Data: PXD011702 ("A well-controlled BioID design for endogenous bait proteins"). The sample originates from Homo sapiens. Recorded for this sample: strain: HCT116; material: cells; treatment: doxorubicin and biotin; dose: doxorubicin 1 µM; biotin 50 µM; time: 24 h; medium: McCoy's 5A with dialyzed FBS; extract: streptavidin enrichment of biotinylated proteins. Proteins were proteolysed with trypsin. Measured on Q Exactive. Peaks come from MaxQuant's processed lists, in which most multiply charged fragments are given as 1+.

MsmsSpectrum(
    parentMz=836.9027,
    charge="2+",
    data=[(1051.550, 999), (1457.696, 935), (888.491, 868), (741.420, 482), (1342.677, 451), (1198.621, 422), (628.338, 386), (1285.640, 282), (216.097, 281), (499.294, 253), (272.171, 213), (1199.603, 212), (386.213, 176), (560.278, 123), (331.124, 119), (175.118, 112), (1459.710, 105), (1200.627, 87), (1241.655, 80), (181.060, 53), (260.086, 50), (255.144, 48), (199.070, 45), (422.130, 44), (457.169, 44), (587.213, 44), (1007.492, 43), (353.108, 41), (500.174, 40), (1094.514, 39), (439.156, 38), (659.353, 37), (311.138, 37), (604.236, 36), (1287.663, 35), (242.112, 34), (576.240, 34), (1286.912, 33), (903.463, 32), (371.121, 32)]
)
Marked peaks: 1051.550 -> y8 | 1457.696 -> y12 | 888.491 -> y7 | 741.420 -> y6 | 1342.677 -> y11 | 1198.621 -> y9 | 628.338 -> y5 | 1285.640 -> y10 | 216.097 -> b2 | 499.294 -> y4 | 272.171 -> y2 | 386.213 -> y3 | 331.124 -> b3 | 175.118 -> y1 | 260.086 -> int. DGS | 255.144 -> y2-NH3 | 199.070 -> b2-NH3 | 457.169 -> b5-H2O | 311.138 -> int. FY | 604.236 -> b6-H2O | 371.121 -> b4-NH3
Proposed sequence: SQDGSFYFLELNPR, probability 99%
Molecular formula: C76H109N19O24
Calculated monoisotopic mass: 1671.7893 Da
Error: +0.9 ppm
Backbone bonds with an ion: 12 of 13
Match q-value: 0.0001
Organism: Homo sapiens
Neutral mass: 1671.791 Da
Cleavage: one end was not made by the enzyme